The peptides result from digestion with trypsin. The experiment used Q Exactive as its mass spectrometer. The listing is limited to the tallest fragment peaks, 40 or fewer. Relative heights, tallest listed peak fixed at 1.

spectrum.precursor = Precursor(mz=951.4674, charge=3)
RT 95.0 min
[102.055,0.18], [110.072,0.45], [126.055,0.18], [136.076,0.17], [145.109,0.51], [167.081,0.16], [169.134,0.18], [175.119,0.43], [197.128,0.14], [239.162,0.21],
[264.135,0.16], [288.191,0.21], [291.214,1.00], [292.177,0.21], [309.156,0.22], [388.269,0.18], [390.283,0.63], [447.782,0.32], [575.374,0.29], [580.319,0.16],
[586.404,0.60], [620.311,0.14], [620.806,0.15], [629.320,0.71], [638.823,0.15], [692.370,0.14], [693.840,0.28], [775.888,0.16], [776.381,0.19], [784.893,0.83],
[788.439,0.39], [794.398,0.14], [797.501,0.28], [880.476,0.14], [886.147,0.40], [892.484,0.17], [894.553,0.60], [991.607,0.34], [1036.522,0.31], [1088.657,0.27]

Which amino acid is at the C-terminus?
Lysine (K).

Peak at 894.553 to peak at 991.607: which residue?
Observed 97.054, residue mass 97.053, matched to proline (P).

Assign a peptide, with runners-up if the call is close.
(+144.10)-TGIRTDS(+79.97)REDEIS(+79.97)PPPPNPVVK(+144.10) - 90%

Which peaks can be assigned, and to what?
{"immonium E": 102.06, "cleaved tag": 145.11, "int. PV-CO": 169.13, "int. PV": 197.13, "y1": 291.21, "int. PPN": 309.16, "a3": 388.27, "y2": 390.28, "y7^2": 447.78, "y4": 586.40, "b10-H3PO4^2": 629.32, "b11-H3PO4^2": 693.84, "b6": 788.44, "y6": 797.50, "y7": 894.55, "y8": 991.61, "y9": 1088.66}